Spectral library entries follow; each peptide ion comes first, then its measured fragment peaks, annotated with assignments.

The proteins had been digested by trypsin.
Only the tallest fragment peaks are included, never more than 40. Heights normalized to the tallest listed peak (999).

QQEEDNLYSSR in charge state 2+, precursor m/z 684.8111
[359.1267, 228]
[415.0741, 257]
[424.1314, 233]
[438.0481, 12]
[438.1529, 245]
[441.0594, 288]
[445.1270, 138]
[494.8400, 60]
[513.3242, 161]
[532.1654, 334]
[577.2358, 263]
[614.2024, 12]
[614.2217, 142]
[615.1411, 167]
[625.3231, 340] [y5]
[627.6965, 120]
[654.7922, 159]
[667.2911, 254]
[676.3185, 212]
[678.0367, 78]
[715.3472, 218]
[726.2685, 420] [b6-H2O]
[739.3853, 500] [y6]
[742.3213, 153]
[824.3149, 180]
[836.4028, 219] [y7-H2O]
[840.3306, 252] [b7-NH3]
[854.4000, 305] [y7]
[855.4339, 125]
[881.3275, 226]
[958.6052, 124]
[983.4352, 426] [y8]
[985.4348, 266]
[988.3693, 215]
[1024.5145, 126]
[1066.4941, 139]
[1112.4789, 342] [y9]
[1174.6160, 173]
[1224.5189, 253]
[1350.5887, 999]
Reliability: 0.99

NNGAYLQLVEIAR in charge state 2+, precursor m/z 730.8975
[230.0899, 61]
[269.0981, 64]
[281.0970, 65]
[286.1199, 131] [b3]
[311.1566, 97]
[340.1277, 135] [b4-NH3]
[359.2483, 55]
[400.2677, 55]
[424.1894, 57]
[425.2244, 61]
[488.2939, 64]
[493.2262, 60]
[500.2075, 60]
[503.1917, 61] [b5-NH3]
[520.2222, 112] [b5]
[552.3239, 50]
[587.3525, 167] [y5]
[598.2620, 96]
[598.2851, 107]
[617.2786, 94]
[628.3120, 66]
[659.3764, 53]
[679.3940, 56]
[700.4413, 607] [y6]
[703.3248, 62]
[703.3663, 50]
[734.1206, 73]
[811.4796, 98] [y7-NH3]
[819.3840, 75]
[822.3798, 50]
[828.4970, 999] [y7]
[906.5703, 49]
[941.5797, 820] [y8]
[941.5983, 194]
[1104.6387, 501] [y9]
[1104.6814, 94]
[1107.6473, 87]
[1175.6626, 71] [y10]
[1219.6833, 56]
[1232.6980, 67] [y11]
Reliability: 0.99

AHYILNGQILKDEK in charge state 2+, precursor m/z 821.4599
[372.1725, 224] [b3]
[412.2450, 35]
[485.2560, 37] [b4]
[519.2791, 28] [y4]
[528.3138, 61]
[598.3453, 33] [b5]
[599.3370, 47]
[611.9127, 61]
[632.3660, 47] [y5]
[645.4130, 50]
[665.8609, 33]
[675.3788, 45]
[677.6537, 26]
[689.3652, 65]
[690.7585, 42]
[717.4075, 71] [y12++]
[736.4456, 33]
[739.3954, 44] [b13-H2O++]
[745.4578, 40] [y6]
[748.3998, 62] [b13++]
[769.3821, 93]
[785.9319, 77] [y13++]
[787.4196, 51]
[795.9207, 27]
[812.4443, 46] [p-H2O++]
[812.9438, 52] [p-NH3++]
[824.7012, 32]
[827.4264, 48]
[873.4947, 25]
[897.4632, 34] [b8]
[1027.5165, 45]
[1043.6390, 43]
[1044.5726, 108] [y9]
[1106.5874, 43]
[1123.6311, 33] [b10]
[1157.6591, 191] [y10]
[1251.7271, 45] [b11]
[1259.7058, 36]
[1370.0349, 24]
[1641.9003, 999] [p]
Reliability: 0.99

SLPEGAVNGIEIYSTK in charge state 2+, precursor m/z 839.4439
[426.2371, 17]
[427.2499, 10]
[482.2656, 11]
[493.2263, 15]
[498.2149, 16]
[498.2653, 25] [y4]
[510.2801, 14]
[551.2471, 13]
[555.2844, 11] [b6]
[568.2751, 18] [internal PEGAVN]
[569.2693, 25]
[576.3077, 12]
[645.3296, 13]
[684.3215, 12]
[690.8655, 21] [y13++]
[701.3718, 13]
[709.6713, 13]
[715.8453, 18]
[740.3620, 15]
[754.4089, 11]
[761.4216, 19]
[790.4174, 20]
[792.3845, 18]
[795.9208, 11] [y15++]
[827.0575, 17]
[830.9104, 23] [p-NH3++]
[866.4431, 10]
[910.4899, 31] [y8]
[928.4521, 19]
[947.4665, 12]
[1024.5199, 49] [y9]
[1058.5022, 15]
[1067.5266, 14] [b11]
[1123.6041, 59] [y10]
[1251.6632, 36] [y12]
[1459.7378, 69] [y14-H2O]
[1477.7577, 999] [y14]
[1477.7659, 16]
[1679.9052, 105]
Reliability: 0.99